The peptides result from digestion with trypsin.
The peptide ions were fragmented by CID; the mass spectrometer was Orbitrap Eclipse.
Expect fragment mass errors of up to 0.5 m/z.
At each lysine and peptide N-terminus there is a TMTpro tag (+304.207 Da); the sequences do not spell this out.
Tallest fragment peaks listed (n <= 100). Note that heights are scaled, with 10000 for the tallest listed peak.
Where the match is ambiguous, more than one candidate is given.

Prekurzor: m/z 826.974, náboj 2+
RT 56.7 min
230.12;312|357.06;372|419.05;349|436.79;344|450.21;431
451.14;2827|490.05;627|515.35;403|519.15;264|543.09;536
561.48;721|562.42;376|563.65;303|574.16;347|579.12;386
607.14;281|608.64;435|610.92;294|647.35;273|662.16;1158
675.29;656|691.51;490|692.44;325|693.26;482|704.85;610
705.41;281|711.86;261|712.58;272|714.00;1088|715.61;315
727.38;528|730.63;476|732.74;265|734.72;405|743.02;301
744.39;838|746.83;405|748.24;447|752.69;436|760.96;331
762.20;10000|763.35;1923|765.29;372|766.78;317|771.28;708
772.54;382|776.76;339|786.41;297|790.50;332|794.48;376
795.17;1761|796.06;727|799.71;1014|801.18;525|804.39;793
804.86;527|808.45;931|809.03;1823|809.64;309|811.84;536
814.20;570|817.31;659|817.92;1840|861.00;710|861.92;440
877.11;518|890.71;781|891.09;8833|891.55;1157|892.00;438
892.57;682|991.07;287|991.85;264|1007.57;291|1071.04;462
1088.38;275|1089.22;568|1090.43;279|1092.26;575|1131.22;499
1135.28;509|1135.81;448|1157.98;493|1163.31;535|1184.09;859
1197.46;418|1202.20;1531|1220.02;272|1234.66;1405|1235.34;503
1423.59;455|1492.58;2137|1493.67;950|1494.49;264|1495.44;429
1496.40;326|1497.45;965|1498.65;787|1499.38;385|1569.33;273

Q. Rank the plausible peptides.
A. NAATNDPTIK
ID confidence: 99%
Alternatives: none

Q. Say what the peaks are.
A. 419.05 (b(1)) | 451.14 (y(1)) | 490.05 (b(2)) | 543.09 (b(3)-H2O) | 647.35 (y(3)-H2O) | 662.16 (b(4)) | 744.39 (y(4)-H2O) | 762.20 (y(4)) | 763.35 (y(4) M+1) | 817.92 (p-H2O^2+) | 891.09 (b(6)) | 1089.22 (b(8)) | 1202.20 (b(9)) | 1234.66 (y(9))

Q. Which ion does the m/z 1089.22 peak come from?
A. That's b(8) at m/z 1089.22, in other words the first 8 residues (NAATNDPT), charge 1+.

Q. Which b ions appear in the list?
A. b1, b2, b4, b6, b8 and b9.